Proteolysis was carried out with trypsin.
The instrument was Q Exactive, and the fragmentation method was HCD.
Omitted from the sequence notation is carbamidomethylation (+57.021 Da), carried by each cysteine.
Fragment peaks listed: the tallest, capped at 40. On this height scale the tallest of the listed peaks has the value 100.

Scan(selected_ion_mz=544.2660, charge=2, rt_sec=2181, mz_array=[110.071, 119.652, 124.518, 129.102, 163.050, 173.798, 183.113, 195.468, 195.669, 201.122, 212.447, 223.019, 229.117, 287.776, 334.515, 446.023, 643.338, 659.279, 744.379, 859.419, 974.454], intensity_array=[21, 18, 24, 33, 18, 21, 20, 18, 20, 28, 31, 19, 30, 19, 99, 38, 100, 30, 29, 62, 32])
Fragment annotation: 643.338 = y(5) | 859.419 = y(7) | 974.454 = y(8) | 229.117 = b(2) | 744.379 = y(6) | 201.122 = a(2)
Candidates: {"LDDTPELER": "high"}
PTMs: none
Explained intensity: 40%
Backbone bonds with an ion: 4 of 8
Order taken from the database: P5-R9